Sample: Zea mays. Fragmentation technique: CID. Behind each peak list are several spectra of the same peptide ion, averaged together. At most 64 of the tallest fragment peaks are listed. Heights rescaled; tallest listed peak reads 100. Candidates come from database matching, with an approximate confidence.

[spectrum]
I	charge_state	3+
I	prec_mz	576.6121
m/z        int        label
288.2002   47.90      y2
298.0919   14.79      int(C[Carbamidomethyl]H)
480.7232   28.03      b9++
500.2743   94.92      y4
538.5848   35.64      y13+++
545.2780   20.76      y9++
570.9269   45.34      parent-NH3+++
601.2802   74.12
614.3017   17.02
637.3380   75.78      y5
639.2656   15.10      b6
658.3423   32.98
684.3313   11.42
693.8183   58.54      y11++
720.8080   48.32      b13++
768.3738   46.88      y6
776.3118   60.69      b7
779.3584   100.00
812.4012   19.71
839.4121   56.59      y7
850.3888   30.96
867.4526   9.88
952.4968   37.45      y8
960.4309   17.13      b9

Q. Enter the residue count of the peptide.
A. The peptide has 15 residues.

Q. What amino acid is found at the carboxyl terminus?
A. Residue: arginine (R).

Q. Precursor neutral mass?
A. First m/z − 1.00728, then × 3: 1726.814 Da.

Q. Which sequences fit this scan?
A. GGNIC[Carbamidomethyl]HHLAMHPDIR
Confidence: high, 99%